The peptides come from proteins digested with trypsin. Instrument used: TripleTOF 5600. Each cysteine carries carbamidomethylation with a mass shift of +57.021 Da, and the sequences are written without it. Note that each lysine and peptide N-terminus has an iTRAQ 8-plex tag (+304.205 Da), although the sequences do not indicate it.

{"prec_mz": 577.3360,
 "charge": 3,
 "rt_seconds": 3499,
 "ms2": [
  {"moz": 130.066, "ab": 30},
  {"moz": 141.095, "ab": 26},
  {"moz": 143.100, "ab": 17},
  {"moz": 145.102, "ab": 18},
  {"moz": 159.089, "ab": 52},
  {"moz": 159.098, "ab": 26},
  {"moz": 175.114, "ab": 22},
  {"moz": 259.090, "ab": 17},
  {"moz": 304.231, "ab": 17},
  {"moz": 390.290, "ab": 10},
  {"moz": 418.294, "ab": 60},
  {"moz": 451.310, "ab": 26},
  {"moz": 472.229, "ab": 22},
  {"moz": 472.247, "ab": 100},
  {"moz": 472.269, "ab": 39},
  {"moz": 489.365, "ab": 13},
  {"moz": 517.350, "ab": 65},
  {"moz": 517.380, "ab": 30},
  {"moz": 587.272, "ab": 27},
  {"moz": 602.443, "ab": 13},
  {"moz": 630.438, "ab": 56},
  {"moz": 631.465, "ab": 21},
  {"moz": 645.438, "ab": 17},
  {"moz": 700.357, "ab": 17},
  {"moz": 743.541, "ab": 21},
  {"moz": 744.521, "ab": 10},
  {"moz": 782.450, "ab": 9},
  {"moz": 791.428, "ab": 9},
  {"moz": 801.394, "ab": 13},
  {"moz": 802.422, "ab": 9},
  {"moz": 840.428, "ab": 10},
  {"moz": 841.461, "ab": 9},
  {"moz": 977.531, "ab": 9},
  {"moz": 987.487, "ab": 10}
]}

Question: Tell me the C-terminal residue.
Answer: Arginine [R].

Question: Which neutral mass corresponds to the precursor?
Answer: First m/z − 1.00728, then × 3: 1728.986 Da.

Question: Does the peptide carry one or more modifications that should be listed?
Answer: Nope.

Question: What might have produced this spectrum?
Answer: LVLLWTLDPAER
Estimated probability: 99%

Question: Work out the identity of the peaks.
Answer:
159.089 imm. W
418.294 b1
472.247 y4
489.365 a2
587.272 y5
602.443 a3
630.438 b3
700.357 y6
743.541 b4
801.394 y7
987.487 y8

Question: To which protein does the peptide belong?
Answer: Annexin (Ahy_A07g036384, A0A445CG06), residues 102 to 113 (shared; other genes: 3).